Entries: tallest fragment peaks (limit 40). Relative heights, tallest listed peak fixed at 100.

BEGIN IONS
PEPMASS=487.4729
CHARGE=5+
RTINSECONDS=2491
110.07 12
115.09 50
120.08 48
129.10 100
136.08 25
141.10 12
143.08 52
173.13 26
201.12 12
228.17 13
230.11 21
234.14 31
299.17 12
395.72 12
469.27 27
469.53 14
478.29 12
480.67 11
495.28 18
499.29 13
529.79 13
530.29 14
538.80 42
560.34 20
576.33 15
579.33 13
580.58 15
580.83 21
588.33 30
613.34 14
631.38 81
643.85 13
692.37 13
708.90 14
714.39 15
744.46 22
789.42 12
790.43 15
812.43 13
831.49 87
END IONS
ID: NGYRLGDKILQVSFKTNKSHK
Est. probability: 0.90
Chemical formula: C108H177N33O31 | Backbone bonds with an ion: 6 of 20 | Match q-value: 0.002 | Protein: ELAV-like protein 1 (ELAVL1, Q15717) | Protein positions: 306-326 | Organism: Homo sapiens | Precursor neutral mass: 2432.328 Da | Stretches of unproven order: N1-I9, L10-Q11, F14-K15, N17-K21
What each peak is: 129.10 y1-H2O; 120.08 imm F; 538.80 y9^2+; 588.33 y10^2+; 136.08 imm Y; 495.28 y8^2+; 714.39 y6; 530.29 y9-H2O^2+ isotope; 613.34 y5; 708.90 y12^2+; 579.33 y10-H2O^2+; 643.85 y11-NH3^2+; 529.79 y9-H2O^2+; 110.07 imm H

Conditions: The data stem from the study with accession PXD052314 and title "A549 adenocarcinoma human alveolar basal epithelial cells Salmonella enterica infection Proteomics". Species listed for the study: Escherichia coli and Homo sapiens. Conditions of this sample: strain: A549; material: cells. Enzyme field: none; sample not digested. For these measurements the instrument was Orbitrap Exploris 480 and fragmentation was done by HCD.